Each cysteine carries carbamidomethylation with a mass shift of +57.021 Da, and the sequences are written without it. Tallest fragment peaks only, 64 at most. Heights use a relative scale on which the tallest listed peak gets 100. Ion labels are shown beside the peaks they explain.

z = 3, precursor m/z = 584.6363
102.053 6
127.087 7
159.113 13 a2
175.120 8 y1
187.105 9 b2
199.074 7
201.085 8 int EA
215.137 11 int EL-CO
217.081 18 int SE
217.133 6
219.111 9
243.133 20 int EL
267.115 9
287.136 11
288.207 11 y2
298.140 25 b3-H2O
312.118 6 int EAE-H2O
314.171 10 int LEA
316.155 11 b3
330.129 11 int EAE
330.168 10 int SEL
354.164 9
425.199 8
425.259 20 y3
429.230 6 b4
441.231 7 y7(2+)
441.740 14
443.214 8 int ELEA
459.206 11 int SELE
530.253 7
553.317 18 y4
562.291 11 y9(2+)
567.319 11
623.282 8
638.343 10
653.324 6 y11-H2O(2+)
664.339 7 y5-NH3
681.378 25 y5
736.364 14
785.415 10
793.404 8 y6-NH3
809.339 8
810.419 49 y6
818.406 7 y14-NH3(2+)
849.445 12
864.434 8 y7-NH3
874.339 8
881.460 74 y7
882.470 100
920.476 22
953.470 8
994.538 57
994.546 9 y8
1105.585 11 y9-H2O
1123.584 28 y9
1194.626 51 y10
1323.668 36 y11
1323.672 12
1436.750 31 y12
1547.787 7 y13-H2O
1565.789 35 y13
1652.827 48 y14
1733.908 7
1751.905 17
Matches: {"VSELEAELAEQQHLR": "99%"}
PTMs: none
Monoisotopic mass: 1750.8850 Da
Mass error: +1.2 ppm
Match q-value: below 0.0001
Protein: Huntingtin-interacting protein 1 (HIP1, A0A0B8RZH9)
Protein positions: 382-396
Observed mass: 1750.887 Da

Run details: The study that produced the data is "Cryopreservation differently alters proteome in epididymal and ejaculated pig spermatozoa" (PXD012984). Taxon: Sus scrofa domesticus. Experimental condition: material: spermatozoa. Proteolysis: trypsin. Measurements were performed with TripleTOF 5600 as the instrument.